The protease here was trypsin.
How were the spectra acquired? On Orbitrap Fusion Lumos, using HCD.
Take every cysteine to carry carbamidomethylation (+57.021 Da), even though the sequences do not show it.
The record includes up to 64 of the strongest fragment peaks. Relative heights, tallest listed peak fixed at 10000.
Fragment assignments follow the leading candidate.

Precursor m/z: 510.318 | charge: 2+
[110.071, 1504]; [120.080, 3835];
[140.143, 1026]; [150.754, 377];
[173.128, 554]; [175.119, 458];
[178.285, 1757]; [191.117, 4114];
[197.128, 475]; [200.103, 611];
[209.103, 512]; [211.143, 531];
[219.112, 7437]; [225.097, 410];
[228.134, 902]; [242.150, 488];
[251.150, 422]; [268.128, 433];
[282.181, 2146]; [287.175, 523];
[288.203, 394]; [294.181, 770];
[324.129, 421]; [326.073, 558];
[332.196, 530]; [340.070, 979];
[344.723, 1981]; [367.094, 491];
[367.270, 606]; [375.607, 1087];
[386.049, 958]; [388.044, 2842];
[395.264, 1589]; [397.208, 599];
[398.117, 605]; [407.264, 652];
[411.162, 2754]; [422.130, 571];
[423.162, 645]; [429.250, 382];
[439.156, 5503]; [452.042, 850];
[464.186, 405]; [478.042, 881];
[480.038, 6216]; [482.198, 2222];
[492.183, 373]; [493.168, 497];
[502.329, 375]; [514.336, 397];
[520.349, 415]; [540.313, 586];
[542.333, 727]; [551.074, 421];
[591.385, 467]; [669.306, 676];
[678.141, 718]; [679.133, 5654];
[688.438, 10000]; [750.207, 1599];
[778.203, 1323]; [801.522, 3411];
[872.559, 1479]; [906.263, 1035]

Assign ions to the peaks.
mz,ion
294.181,y2 +FK
407.264,y3 +L
520.349,y4 +L
591.385,y5 +A
688.438,y6 +P
344.723,y6^2+
801.522,y7 +L
872.559,y8 +A
219.112,b2 +FA
332.196,b3 +L
429.250,b4 +P
191.117,a2
282.181,internal-ALP
395.264,internal-LPAL
542.333,internal-PALLF
120.080,imm. F

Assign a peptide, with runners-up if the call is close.
FALPALLFK (very high)

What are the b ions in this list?
b2, b3 and b4.

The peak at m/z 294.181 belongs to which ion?
mz=294.181; ion=y2; description=the last 2 residues (FK), charge 1+